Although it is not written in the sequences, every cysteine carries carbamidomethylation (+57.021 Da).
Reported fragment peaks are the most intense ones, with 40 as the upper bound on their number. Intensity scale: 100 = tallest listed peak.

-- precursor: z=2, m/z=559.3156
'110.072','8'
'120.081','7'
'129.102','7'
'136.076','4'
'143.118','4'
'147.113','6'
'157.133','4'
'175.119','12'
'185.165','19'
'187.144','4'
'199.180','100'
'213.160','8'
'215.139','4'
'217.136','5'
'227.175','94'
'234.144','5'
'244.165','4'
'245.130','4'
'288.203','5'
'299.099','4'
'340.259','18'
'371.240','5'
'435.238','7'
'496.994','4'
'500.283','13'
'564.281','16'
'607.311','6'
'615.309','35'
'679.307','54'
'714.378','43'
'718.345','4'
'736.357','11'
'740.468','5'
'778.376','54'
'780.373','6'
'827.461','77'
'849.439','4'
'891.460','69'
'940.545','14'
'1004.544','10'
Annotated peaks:
y1: 175.12
y3: 435.24
y4: 564.28
y5: 679.31
y6: 778.38
y7: 891.46
y8: 1004.54
b2: 227.18
b3: 340.26
y3-64: 371.24
y4-64: 500.28
y5-64: 615.31
y6-64: 714.38
y7-64: 827.46
y8-64: 940.55
a2: 199.18
internal LV-28: 185.17
internal LV: 213.16
Leading candidate: ILLVDEIM(ox)R
How sure: confident
Modified residues: oxidation on M8
Elemental formula: C49H88N12O15S
Monoisotopic mass: 1116.6213 Da
Mass error: -4.1 ppm
Backbone bonds with an ion: 7 of 8
Neutral mass: 1116.617 Da

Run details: The sample derives from Homo sapiens. Peptide fragmentation: HCD.